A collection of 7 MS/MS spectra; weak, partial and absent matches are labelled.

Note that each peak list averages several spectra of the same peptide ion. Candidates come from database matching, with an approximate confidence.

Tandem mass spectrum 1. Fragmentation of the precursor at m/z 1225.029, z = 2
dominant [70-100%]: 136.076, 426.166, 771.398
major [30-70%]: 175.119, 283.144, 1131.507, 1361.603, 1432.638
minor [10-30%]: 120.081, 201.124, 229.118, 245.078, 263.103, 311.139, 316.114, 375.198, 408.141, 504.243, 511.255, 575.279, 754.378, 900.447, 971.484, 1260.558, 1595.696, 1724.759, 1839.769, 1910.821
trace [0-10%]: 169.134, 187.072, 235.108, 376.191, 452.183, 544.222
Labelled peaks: {"175.119": "y1", "375.198": "y3", "504.243": "y4", "575.279": "y5", "771.398": "y7", "900.447": "y8", "971.484": "y9", "1131.507": "y10", "1260.558": "y11", "1361.603": "y12", "1432.638": "y13", "1595.696": "y14", "1724.759": "y15", "1839.769": "y16", "1910.821": "y17", "311.139": "b2", "426.166": "b3", "754.378": "y7-NH3", "283.144": "a2", "187.072": "int. AD", "201.124": "int. DI-CO", "229.118": "int. DI", "235.108": "int. YA", "245.078": "int. DE", "263.103": "int. FD", "316.114": "int. ADE", "376.191": "int. FDI", "408.141": "int. DEY", "120.081": "imm(F)", "136.076": "imm(Y)"}
What it could be:
#1 YFDIADEYATEC[+57.0215]AEPVAEAER [firm]
Matched intensity: 96%; Bonds covered: 17 of 20; Source protein: Uncharacterized protein YmjA (ymjA, P0ACV8); Protein's organism: Escherichia coli

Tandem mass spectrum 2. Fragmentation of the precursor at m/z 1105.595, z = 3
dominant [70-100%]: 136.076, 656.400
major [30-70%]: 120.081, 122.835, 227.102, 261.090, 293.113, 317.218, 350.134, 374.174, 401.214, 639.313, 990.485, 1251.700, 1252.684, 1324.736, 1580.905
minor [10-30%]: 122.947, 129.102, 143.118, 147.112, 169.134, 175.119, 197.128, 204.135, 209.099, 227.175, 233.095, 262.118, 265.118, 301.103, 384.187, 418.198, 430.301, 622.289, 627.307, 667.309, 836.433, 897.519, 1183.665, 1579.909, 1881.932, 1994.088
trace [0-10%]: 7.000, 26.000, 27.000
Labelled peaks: {"147.112": "y1", "204.135": "y2", "317.218": "y3", "430.301": "y4", "656.400": "y6", "1183.665": "y12", "1579.909": "y16", "1324.736": "y26++", "293.113": "b2", "350.134": "b3", "667.309": "b6", "129.102": "y1-H2O", "265.118": "a2", "639.313": "a6", "169.134": "int. PV-CO", "197.128": "int. PV", "227.102": "int. PE", "227.175": "int. II", "262.118": "int. GFG", "120.081": "imm(F)", "136.076": "imm(Y)", "1580.905": "y16 iso1"}
What it could be:
#1 YEGFGIPVLEAMSVNKPSIVANTGALPEIIGK [good]
Matched intensity: 56%; Bonds covered: 10 of 31

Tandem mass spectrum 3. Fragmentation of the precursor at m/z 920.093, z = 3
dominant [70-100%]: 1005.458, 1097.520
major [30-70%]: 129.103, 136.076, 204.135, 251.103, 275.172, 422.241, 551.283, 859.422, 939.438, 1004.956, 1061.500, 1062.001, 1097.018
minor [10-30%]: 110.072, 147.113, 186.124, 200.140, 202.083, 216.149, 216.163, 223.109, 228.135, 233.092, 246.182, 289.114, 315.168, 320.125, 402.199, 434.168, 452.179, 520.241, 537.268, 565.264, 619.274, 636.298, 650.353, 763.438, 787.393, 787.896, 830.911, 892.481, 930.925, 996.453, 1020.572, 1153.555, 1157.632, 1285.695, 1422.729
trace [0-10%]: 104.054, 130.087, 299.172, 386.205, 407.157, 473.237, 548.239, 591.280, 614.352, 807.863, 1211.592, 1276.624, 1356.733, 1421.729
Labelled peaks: {"147.113": "y1", "204.135": "y2", "275.172": "y3", "422.241": "y4", "551.283": "y5", "650.353": "y6", "763.438": "y7", "892.481": "y8", "1020.572": "y9", "1157.632": "y10", "1285.695": "y12", "1356.733": "y13", "787.393": "y15++", "830.911": "y16++", "859.422": "y17++", "939.438": "y18++", "1004.956": "y19++", "1061.500": "y20++", "1097.018": "y21++", "1153.555": "y22++", "251.103": "b2", "129.103": "y1-H2O", "130.087": "y1-NH3", "186.124": "y2-H2O", "930.925": "y18-NH3++", "996.453": "y19-NH3++", "233.092": "b2-H2O", "320.125": "b3-H2O", "548.239": "b5-H2O", "619.274": "b6-H2O", "223.109": "a2", "202.083": "int. GSG", "104.054": "imm(M)", "110.072": "imm(H)", "136.076": "imm(Y)", "787.896": "y15++ iso1", "1005.458": "y19++ iso1", "1062.001": "y20++ iso1", "1097.520": "y21++ iso1"}
What it could be:
#1 YSSN[+0.9840]IALMC[+57.0215]GSGC[+57.0215]AGAHKELVEFAGK [firm]
Matched intensity: 76%; Bonds covered: 21 of 25; Source protein: Pyruvate dehydrogenase [ubiquinone] (poxB, P07003); Protein's organism: Escherichia coli

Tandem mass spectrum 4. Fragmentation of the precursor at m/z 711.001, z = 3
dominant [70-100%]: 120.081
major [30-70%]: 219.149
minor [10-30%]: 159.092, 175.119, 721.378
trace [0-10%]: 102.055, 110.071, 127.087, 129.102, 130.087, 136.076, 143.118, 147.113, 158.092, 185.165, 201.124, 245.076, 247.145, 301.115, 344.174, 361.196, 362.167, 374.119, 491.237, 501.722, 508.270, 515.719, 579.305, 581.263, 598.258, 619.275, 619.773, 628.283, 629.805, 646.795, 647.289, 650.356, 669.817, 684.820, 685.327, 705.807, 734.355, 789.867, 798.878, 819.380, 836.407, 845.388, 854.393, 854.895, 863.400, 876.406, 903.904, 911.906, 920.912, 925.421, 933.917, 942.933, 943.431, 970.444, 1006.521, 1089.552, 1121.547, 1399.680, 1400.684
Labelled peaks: {"175.119": "y1", "361.196": "y2", "508.270": "y3", "579.305": "y4", "721.378": "y6", "836.407": "y7", "1006.521": "y9", "942.933": "y17++", "247.145": "b2", "362.167": "b3", "158.092": "y1-NH3", "491.237": "y3-NH3", "819.380": "y7-NH3", "1089.552": "y10-H2O", "876.406": "y16-H2O++", "933.917": "y17-H2O++", "219.149": "a2", "245.076": "int. DE", "102.055": "imm(E)", "120.081": "imm(F)", "159.092": "imm(W)", "943.431": "y17++ iso1"}
What it could be:
#1 FVDEEVLPGTGLDAAAFWR + a potassium ion in place of a proton (+37.956 Da) (site open) [firm]
Source protein: Malate synthase G (glcB, P37330); Protein's organism: Escherichia coli

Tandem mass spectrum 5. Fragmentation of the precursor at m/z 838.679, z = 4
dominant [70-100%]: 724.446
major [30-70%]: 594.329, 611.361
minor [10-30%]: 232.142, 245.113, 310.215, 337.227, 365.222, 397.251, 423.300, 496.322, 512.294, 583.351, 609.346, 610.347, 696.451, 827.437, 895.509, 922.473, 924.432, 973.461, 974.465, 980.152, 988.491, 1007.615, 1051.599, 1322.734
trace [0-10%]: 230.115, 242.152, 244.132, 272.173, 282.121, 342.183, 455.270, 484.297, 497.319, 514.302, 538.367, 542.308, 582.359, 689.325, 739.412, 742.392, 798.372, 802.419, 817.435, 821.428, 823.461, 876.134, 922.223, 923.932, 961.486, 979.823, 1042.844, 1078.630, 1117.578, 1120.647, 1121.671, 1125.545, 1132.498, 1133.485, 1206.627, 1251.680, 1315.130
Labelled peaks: {"272.173": "y2", "742.392": "y7", "1051.599": "y10", "1251.680": "y12", "817.435": "y16-H2O++"}
What it could be:
#1 YEQSVAEEAVVAPVVEETVAAEPIVQEAAAPR [tentative]

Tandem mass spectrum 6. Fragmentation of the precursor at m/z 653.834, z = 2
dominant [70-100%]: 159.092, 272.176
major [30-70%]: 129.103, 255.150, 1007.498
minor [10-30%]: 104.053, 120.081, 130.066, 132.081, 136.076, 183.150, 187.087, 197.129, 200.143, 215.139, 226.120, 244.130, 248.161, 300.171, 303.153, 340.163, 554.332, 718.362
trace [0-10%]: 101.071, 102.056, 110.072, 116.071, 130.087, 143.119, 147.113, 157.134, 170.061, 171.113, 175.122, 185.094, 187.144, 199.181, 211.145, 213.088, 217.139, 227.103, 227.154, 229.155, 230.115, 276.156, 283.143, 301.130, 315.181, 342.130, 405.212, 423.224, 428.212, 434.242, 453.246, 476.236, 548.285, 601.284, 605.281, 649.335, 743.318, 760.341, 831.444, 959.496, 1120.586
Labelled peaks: {"248.161": "y2", "434.242": "y3", "548.285": "y4", "649.335": "y5", "1007.498": "y9", "1120.586": "y10", "300.171": "b2", "102.056": "y1-H2O", "272.176": "a2", "104.053": "imm(M)", "159.092": "imm(W)"}
What it could be:
#1 WLGGMLTNWKT [firm]
Matched intensity: 33%; Bonds covered: 6 of 10; Source protein: Small ribosomal subunit protein uS2 (rpsB, P0A7V0); Protein's organism: Escherichia coli

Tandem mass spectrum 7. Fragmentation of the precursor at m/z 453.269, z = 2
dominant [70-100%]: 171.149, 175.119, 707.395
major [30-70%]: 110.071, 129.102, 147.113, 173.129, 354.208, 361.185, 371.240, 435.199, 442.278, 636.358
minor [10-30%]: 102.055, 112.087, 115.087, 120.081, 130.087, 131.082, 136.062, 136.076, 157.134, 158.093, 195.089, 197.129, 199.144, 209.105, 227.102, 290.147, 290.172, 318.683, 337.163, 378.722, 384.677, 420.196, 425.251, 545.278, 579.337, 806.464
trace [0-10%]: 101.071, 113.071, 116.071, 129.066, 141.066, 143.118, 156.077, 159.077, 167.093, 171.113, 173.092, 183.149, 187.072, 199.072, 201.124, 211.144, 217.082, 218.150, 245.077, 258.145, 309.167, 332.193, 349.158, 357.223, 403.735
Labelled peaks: {"175.119": "y1", "371.240": "y3", "442.278": "y4", "579.337": "y5", "290.172": "y5++", "636.358": "y6", "318.683": "y6++", "707.395": "y7", "806.464": "y8", "403.735": "y8++", "199.144": "b2", "158.093": "y1-NH3", "425.251": "y4-NH3", "171.149": "a2", "101.071": "int. AG-CO", "129.066": "int. AG", "143.118": "int. VA-CO", "167.093": "int. GH-CO", "171.113": "int. VA", "195.089": "int. GH", "197.129": "int. PV", "209.105": "int. HA", "337.163": "int. AGHA", "110.071": "imm(H)", "112.087": "imm(R-NH3)"}
What it could be:
#1 VVAGHAPVR [firm]
Matched intensity: 54%; Bonds covered: 7 of 8; Source protein: RutC family protein YoaB (yoaB, P0AEB7); Protein's organism: Escherichia coli

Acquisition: Species sampled: Escherichia coli. Fragmentation was carried out by HCD.